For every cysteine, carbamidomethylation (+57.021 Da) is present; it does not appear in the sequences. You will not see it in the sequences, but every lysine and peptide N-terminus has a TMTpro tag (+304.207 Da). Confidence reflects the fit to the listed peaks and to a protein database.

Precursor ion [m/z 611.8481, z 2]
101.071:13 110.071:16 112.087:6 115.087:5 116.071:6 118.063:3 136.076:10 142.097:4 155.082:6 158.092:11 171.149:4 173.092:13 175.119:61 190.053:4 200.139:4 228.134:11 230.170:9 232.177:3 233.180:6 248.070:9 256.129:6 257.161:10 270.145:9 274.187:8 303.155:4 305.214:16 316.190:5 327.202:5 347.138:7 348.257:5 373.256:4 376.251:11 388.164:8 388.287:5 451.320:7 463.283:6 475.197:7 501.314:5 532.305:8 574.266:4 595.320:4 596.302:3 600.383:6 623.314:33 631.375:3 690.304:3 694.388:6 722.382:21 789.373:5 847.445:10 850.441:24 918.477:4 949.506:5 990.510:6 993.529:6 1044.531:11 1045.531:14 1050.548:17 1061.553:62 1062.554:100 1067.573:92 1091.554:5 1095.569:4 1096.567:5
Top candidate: ASCVQVVR [very high]
Molecular formula: C45[13C]7H92N14[15N]2O15S
Mass error: -0.6 ppm
Intensity explained: 37%
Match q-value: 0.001
Organism: Homo sapiens
Measured neutral mass: 1221.682 Da
Termini: one end was not made by the enzyme
Order not fixed by the main ion series: none
Peak labels:
- 101.071: imm. Q
- 112.087: imm. R-NH3
- 158.092: y1-NH3
- 175.119: y1
- 257.161: y2-NH3
- 274.187: y2
- 305.214: tag ion
- 327.202: int VQV
- 347.138: int SCV
- 348.257: a1
- 373.256: y3
- 376.251: b1
- 388.164: int CVQ
- 463.283: b2
- 475.197: int SCVQ
- 501.314: y4
- 595.320: a3
- 600.383: y5
- 623.314: b3
- 694.388: a4
- 722.382: b4
- 847.445: y7
- 850.441: b5
- 949.506: b6

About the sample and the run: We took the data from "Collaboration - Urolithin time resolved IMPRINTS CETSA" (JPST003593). Sample from Homo sapiens. Sample conditions: strain: HEK293; material: cells; fraction: 8. The proteins were cleaved with trypsin. MS2 spectra: HCD, acquired on Q Exactive.